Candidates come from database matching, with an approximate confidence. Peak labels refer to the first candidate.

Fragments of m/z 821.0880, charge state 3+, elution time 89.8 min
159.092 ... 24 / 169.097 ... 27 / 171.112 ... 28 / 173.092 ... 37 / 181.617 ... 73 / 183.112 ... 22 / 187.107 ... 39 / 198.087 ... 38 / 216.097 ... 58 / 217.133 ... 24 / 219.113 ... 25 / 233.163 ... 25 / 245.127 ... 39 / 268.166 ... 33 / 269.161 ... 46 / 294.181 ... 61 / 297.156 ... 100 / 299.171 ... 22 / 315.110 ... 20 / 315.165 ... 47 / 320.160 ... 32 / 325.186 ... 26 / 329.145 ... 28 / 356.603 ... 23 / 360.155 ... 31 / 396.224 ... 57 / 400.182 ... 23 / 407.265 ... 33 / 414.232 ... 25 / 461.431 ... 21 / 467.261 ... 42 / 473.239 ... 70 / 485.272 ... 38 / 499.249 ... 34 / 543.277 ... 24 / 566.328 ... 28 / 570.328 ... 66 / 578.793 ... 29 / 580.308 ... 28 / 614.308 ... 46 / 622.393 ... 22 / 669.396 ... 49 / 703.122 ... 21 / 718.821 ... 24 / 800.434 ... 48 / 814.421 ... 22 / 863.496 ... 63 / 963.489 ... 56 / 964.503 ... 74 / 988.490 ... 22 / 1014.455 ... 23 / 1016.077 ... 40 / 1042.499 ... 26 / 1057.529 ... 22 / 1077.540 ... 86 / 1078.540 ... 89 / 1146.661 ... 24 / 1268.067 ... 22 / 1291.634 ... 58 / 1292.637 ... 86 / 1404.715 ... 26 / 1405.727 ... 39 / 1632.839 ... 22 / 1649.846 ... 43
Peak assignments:
  198.087 b3-H2O+
  216.097 b3+
  294.181 y2+
  297.156 b4-H2O+
  315.165 b4+
  329.145 int(VND)
  360.155 int(DPF)
  396.224 b5-H2O+
  400.182 int(AVND)
  407.265 y3+
  414.232 b5+
  467.261 b6-H2O+
  473.239 int(DPFI)
  485.272 b6+
  566.328 b7-H2O+
  570.328 y4+
  669.396 y5+
  800.434 y6+
  963.489 y7+
  1057.529 b11+
  1077.540 y8+
  1078.540 y8+ M+1
  1291.634 y10+
  1292.637 y10+ M+1
  1404.715 y11+
  1405.727 y11+ M+1
ID: GASVVAVNDPFIDVNYMVYLFK (99%)
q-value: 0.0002 | Protein: Glyceraldehyde-3-phosphate dehydrogenase 1 (Gapdh1, P07486) | Position in protein: 24-45 | Protein's organism: Drosophila melanogaster

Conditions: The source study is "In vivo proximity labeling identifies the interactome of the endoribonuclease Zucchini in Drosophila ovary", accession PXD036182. The sample comes from Drosophila melanogaster. Sample details: material: ovary; extract: streptavidin-enriched biotinylated peptides. Digest: trypsin. MS2 spectra: HCD, acquired on Orbitrap Eclipse.